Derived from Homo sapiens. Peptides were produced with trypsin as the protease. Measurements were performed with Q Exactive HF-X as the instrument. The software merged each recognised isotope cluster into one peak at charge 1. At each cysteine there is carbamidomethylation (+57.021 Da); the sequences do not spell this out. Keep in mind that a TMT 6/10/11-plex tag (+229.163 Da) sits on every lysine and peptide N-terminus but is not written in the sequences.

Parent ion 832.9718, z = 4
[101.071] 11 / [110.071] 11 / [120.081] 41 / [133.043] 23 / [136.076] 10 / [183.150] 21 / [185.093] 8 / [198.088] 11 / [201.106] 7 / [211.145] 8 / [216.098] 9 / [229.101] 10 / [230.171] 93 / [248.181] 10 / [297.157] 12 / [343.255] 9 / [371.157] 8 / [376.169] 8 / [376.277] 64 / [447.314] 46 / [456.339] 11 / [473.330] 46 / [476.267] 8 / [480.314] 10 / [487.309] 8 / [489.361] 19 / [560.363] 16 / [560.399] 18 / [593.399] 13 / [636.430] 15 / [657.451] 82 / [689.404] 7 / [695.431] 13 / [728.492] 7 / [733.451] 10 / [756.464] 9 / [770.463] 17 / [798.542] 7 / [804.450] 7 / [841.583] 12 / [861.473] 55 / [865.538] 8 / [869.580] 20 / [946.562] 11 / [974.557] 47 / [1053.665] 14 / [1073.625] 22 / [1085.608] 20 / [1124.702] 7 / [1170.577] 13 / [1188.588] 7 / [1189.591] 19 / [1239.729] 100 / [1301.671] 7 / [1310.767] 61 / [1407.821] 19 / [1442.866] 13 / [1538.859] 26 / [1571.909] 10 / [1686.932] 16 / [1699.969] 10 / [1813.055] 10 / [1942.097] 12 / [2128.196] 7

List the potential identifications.
LLSTCGLVQSVELQEKPDLAESPK, probability 99%

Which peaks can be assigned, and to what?
y1: 376.277
y2: 473.330
y3: 560.363
y4: 689.404
y8: 1085.608
y9: 1442.866
y10: 1571.909
y11: 1699.969
y12: 1813.055
y13: 1942.097
y15: 2128.196
b1: 343.255
b2: 456.339
b5: 804.450
b6: 861.473
b7: 974.557
b8: 1073.625
a7: 946.562
imm(Q): 101.071
imm(C(cam)): 133.043
cleaved tag: 230.171

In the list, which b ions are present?
b1, b2, b5, b6, b7 and b8.

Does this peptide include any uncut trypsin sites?
Missed cleavages: none.

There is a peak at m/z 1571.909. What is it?
The annotation at m/z 1571.909 is y10, which stands for the last 10 residues (EKPDLAESPK), charge 1+.

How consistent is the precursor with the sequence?
Theoretical m/z 832.9715; mass error +0.4 ppm.